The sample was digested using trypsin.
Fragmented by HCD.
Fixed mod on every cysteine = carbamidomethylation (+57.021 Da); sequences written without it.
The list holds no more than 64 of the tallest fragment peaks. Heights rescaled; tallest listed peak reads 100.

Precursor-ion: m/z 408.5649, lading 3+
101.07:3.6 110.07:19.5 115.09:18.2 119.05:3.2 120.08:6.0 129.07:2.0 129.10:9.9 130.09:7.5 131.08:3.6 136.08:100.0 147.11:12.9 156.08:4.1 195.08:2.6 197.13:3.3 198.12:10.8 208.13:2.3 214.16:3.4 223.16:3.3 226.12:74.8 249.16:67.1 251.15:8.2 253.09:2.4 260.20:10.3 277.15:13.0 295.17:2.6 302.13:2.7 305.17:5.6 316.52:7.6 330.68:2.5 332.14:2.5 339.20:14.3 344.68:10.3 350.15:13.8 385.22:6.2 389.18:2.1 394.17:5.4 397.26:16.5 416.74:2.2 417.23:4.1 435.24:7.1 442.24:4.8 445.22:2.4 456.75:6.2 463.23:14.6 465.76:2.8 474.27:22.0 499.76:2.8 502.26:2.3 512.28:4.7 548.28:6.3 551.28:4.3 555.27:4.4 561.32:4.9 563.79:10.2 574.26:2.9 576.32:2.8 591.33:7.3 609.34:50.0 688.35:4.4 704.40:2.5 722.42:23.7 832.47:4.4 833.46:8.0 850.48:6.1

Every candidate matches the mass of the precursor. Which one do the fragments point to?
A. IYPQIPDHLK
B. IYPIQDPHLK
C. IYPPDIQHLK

Chosen: A (IYPQIPDHLK).

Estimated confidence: 0.99
Ion assignments: 101.07 is immonium Q | 110.07 is immonium H | 129.10 is y1-H2O | 130.09 is y1-NH3 | 136.08 is immonium Y | 147.11 is y1 | 198.12 is PQ-CO internal | 223.16 is HL-CO internal | 226.12 is PQ internal | 249.16 is a2 | 251.15 is HL internal | 253.09 is DH internal | 260.20 is y2 | 277.15 is b2 | 305.17 is y5++ | 316.52 is y8+++ | 339.20 is PQI internal | 350.15 is PDH internal | 389.18 is YPQ internal | 397.26 is y3 | 416.74 is y7-H2O++ | 417.23 is y7-NH3++ | 463.23 is IPDH internal | 474.27 is y8++ | 502.26 is b4 | 512.28 is y4 | 551.28 is PQIPD internal | 591.33 is y5-H2O | 609.34 is y5 | 722.42 is y6 | 832.47 is y7-H2O | 833.46 is y7-NH3 | 850.48 is y7